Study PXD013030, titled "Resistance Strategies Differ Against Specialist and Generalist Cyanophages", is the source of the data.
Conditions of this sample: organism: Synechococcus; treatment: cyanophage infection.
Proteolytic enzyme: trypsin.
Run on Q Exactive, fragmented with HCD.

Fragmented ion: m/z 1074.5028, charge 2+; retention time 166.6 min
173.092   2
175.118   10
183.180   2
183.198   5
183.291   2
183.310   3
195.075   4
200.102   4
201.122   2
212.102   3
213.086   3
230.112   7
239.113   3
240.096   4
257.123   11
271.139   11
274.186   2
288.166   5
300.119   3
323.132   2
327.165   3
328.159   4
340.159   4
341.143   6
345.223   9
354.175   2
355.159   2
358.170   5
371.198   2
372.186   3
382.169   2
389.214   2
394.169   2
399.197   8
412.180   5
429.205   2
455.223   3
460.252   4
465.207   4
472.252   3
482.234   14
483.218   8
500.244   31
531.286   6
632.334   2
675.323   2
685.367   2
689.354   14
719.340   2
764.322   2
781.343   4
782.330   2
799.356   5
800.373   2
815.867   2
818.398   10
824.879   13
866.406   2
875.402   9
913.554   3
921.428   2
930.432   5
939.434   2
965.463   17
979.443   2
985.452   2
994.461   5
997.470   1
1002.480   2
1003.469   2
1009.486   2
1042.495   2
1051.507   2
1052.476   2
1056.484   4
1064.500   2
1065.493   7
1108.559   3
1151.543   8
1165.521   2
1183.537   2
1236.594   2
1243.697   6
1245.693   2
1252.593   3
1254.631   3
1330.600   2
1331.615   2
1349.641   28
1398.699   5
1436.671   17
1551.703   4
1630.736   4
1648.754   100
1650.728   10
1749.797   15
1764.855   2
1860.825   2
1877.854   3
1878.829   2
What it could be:
#1 AAQQTPESPSWFEGTADAVR 99%
Explained intensity: 67%
Bonds covered: 15 of 19
Cleavage: one end was not made by the enzyme
Order taken from the database: E7-S10
Assignments:
- 173.09: internal TA
- 175.12: y1
- 200.10: internal AQ
- 212.10: internal QT-H2O
- 230.11: internal QT
- 257.12: internal QQ
- 271.14: b3
- 274.19: y2
- 327.17: internal QTP
- 328.16: internal AQQ
- 340.16: internal QQT-H2O
- 345.22: y3
- 358.17: internal QQT
- 382.17: b4-NH3
- 399.20: b4
- 429.21: internal AQQT
- 455.22: internal QQTP
- 460.25: y4
- 472.25: a5
- 482.23: b5-H2O
- 483.22: b5-NH3
- 500.24: b5
- 531.29: y5
- 632.33: y6
- 689.35: y7
- 815.87: y15-H2O^2+
- 818.40: y8
- 824.88: y15^2+
- 866.41: y16-H2O^2+
- 875.40: y16^2+
- 930.43: y17-H2O^2+
- 939.43: y17^2+
- 965.46: y9
- 979.44: b10-H2O
- 994.46: y18-H2O^2+
- 1003.47: y18^2+
- 1065.49: parent-H2O^2+
- 1151.54: y10
- 1165.52: b11-H2O
- 1183.54: b11
- 1330.60: b12
- 1551.70: y14
- 1630.74: y15-H2O
- 1648.75: y15
- 1749.80: y16
- 1860.83: y17-NH3
- 1877.85: y17